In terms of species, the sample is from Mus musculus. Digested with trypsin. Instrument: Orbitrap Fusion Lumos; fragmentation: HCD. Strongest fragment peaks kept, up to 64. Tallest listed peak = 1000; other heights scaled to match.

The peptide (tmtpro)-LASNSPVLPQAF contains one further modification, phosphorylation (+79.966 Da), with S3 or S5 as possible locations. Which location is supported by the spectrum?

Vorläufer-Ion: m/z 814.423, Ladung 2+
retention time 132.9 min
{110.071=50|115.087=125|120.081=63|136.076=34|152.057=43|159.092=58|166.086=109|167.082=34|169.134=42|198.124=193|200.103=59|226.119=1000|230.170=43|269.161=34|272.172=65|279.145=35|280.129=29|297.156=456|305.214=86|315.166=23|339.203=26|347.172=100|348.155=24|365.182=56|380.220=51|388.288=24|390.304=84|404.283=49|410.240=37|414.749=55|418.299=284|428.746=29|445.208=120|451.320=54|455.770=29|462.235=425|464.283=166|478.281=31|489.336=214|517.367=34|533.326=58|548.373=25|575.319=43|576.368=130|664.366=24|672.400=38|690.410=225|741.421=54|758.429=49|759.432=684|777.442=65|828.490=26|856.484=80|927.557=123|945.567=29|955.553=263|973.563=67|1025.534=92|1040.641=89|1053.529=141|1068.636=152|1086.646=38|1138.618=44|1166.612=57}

The signal assigned to b3 at 576.368 and b4 at 690.410 is compatible with S5 and not with S3. Site: S5. Peptide: (tmtpro)-LASNS(ph)PVLPQAF.

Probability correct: 99%
Annotation: imm. F 120.081, y1 166.086, internal PQ-28 198.124, internal QA 200.103, internal PQ 226.119, internal PQA 297.156, intact tag 305.214, internal LPQ 339.203, y3-18 347.172, y3-17 348.155, y3 365.182, a1 390.304, internal LPQA 410.240, b1 418.299, y4-17 445.208, y4 462.235, b2 489.336, a3 548.373, y5 575.319, b3 576.368, b4-18 672.400, b4 690.410, b5-98 759.432, b6-98 856.484, b7-98 955.553, a7 1025.534, b7 1053.529, b8-98 1068.636, a8 1138.618, b8 1166.612